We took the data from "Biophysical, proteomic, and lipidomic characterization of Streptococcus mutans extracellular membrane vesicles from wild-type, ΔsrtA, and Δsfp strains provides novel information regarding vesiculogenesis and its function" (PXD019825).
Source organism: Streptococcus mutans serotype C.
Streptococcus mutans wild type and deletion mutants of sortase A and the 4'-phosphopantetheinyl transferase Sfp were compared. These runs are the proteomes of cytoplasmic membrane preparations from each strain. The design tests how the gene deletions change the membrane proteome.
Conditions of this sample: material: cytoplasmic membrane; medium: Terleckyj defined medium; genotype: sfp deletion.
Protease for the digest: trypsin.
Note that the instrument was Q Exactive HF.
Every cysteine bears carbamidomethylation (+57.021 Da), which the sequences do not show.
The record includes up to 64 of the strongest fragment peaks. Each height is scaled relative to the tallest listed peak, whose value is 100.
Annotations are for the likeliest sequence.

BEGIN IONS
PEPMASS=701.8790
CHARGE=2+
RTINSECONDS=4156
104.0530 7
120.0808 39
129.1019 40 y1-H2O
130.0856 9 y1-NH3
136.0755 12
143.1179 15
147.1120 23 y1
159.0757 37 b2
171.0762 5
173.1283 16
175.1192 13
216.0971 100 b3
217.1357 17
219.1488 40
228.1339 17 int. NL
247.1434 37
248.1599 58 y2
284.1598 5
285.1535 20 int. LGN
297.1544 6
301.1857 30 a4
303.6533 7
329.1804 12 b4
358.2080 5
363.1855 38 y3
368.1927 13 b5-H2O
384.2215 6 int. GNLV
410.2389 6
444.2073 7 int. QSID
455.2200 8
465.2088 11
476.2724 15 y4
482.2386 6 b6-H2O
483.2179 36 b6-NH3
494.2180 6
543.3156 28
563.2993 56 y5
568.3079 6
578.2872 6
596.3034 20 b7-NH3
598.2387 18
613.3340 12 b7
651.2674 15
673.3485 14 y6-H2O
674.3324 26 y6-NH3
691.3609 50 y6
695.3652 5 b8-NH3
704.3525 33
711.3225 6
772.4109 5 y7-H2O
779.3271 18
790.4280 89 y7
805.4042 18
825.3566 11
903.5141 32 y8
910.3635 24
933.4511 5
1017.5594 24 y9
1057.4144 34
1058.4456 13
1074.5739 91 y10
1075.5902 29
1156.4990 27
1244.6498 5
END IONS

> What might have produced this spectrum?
{"TGGLGNLVQSIDTK": 0.99}
Probably co-isolated: CHGSGVINMDTQTPLGMMR, charge 3, m/z 702.32; its peaks: y1 175.12, y4 494.22, b6 598.24, y6 704.35, b7 711.32, y7 805.40